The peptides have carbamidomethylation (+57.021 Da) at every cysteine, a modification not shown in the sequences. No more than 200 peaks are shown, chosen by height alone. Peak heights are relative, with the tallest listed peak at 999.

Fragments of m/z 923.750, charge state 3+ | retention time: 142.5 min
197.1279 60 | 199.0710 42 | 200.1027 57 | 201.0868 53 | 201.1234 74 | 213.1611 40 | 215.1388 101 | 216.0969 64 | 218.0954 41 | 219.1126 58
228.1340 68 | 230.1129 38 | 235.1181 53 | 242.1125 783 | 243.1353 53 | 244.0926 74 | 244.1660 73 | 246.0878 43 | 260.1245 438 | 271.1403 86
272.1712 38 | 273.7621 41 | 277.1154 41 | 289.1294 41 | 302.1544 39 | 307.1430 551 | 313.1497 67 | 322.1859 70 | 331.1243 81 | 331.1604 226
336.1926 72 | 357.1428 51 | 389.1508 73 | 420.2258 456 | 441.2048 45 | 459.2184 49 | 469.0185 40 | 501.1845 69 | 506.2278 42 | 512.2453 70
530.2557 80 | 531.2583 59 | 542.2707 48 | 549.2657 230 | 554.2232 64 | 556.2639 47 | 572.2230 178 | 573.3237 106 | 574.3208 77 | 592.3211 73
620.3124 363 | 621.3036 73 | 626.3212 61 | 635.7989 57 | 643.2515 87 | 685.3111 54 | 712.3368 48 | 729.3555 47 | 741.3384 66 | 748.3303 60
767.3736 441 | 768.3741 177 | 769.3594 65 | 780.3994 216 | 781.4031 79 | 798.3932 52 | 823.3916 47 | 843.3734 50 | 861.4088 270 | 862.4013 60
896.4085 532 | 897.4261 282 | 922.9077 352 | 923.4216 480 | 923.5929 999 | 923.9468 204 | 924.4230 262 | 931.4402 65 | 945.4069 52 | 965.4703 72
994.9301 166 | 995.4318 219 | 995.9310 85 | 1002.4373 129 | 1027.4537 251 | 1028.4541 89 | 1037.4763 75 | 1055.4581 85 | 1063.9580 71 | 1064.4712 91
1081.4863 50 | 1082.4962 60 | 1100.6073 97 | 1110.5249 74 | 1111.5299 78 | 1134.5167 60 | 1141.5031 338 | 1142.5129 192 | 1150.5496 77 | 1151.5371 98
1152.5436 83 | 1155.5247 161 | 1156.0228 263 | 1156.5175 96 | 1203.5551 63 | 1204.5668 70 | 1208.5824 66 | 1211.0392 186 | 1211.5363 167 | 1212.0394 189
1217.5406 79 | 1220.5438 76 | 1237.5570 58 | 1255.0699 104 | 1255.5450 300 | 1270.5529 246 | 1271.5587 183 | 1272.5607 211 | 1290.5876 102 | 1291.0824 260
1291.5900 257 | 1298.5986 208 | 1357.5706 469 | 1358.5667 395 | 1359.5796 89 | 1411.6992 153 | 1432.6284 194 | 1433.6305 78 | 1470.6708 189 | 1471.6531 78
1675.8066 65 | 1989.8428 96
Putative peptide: TSAAQAIHPGCGFLSENMEFAELCK via the M+1 peak
How sure: 90%
Mods: only the fixed ones
Calculated mass: 2767.2404 Da
Bonds covered: 18 of 24
Protein match: Methylcrotonoyl-CoA carboxylase subunit alpha, mitochondrial (MCCC1, Q96RQ3)
Protein's organism: Homo sapiens
Order not fixed by the main ion series: T1-S2, I7-H8, P9-G12, C24-K25
Identified fragments: 307.1430 (y2+), 420.2258 (y3+), 549.2657 (y4+), 620.3124 (y5+), 767.3736 (y6+), 896.4085 (y7+), 1027.4537 (y8+), 1141.5031 (y9+), 1270.5529 (y10+), 1357.5706 (y11+), 1470.6708 (y12+), 994.9301 (y17++), 1155.5247 (y20++), 1255.0699 (y22++), 1290.5876 (y23++), 260.1245 (b3+), 331.1604 (b4+), 459.2184 (b5+), 530.2557 (b6+), 780.3994 (b8+), 1151.5371 (b12+), 1298.5986 (b13+), 1411.6992 (b14+), 531.2583 (y4-H2O+), 1211.0392 (y21-NH3++), 242.1125 (b3-H2O+), 313.1497 (b4-H2O+), 441.2048 (b5-H2O+), 512.2453 (b6-H2O+), 626.3212 (b7-NH3+), 1134.5167 (b12-NH3+), 741.3384 (b15-NH3++), 862.4013 (b17-H2O++), 923.4216 (p+++), 200.1027 (internal AQ), 201.0868 (internal AE), 201.1234 (internal LS), 215.1388 (internal EL-CO), 216.0969 (internal EN-CO), 219.1126 (internal FA), 230.1129 (internal SAA), 235.1181 (internal HP), 243.1353 (internal EL), 244.0926 (internal EN), 271.1403 (internal AAQ), 322.1859 (internal AIH), 331.1243 (internal SEN), 768.3741 (y6+ M+1), 781.4031 (b8+ M+1), 995.4318 (y17++ M+1), 995.9310 (y17++ M+2), 1028.4541 (y8+ M+1), 1142.5129 (y9+ M+1), 1152.5436 (b12+ M+1), 1156.0228 (y20++ M+1), 1156.5175 (y20++ M+2), 1211.5363 (y21-NH3++ M+1), 1212.0394 (y21-NH3++ M+2), 1271.5587 (y10+ M+1), 1272.5607 (y10+ M+2), 1291.0824 (y23++ M+1), 1291.5900 (y23++ M+2), 1358.5667 (y11+ M+1), 1359.5796 (y11+ M+2)

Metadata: The material is from Homo sapiens. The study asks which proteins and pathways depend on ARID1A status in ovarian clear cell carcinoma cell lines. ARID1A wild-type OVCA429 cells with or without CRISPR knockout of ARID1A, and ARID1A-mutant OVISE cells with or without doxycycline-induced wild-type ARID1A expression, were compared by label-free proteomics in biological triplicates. Experimental condition: material: cultured cells; medium: RPMI 1640 with 10% fetal calf serum. enzyme=trypsin. Fragmentation technique: HCD.